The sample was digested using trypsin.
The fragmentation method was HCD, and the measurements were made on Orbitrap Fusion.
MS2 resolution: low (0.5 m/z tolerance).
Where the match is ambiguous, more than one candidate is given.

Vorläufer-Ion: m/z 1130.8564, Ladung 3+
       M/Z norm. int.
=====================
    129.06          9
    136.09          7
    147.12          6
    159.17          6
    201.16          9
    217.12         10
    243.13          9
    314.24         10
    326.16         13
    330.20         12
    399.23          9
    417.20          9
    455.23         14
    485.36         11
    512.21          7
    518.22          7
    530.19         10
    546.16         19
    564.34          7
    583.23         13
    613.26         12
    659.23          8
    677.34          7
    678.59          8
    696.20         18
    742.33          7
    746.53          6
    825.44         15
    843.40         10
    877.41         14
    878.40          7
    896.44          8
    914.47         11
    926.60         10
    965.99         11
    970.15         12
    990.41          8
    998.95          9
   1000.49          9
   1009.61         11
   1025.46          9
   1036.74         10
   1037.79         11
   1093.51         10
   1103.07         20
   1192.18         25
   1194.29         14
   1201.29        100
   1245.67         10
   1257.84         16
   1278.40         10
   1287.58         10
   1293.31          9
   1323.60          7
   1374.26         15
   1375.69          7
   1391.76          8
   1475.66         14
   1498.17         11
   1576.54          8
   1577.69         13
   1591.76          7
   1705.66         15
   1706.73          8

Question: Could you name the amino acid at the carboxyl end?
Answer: Lysine (K).

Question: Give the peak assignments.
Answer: y1 = 147.12, y5 = 613.26, y6 = 742.33, y7 = 843.40, y8 = 914.47, y11 = 1245.67, y13 = 1475.66, y14 = 1576.54, y15 = 1705.66, y19++ = 1103.07, y21++ = 1201.29, y22++ = 1257.84, y23++ = 1293.31, b5 = 564.34, b6 = 677.34, b8 = 877.41, b9 = 990.41, y1-H2O = 129.06, y7-H2O = 825.44, y8-H2O = 896.44, y9-H2O = 1025.46, y21-H2O++ = 1192.18, b4-H2O = 417.20, b5-H2O = 546.16, b6-H2O = 659.23, b2 or y2-NH3 = 201.16, b8 M+1 = 878.40, y15 M+1 = 1706.73

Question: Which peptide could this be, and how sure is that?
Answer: EAFSEIEAIPVEEQIETTETTEATEEEHAK
Posterior probability: 0.99

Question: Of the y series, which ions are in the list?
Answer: y1, y5, y6, y7, y8, y11, y13, y14, y15, y19, y21, y22 and y23.

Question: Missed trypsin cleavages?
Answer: Missed cleavages: none.

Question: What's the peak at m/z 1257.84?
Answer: At m/z 1257.84 the ion is y22++, which denotes the last 22 residues (IPVEEQIETTETTEATEEEHAK), charge 2+.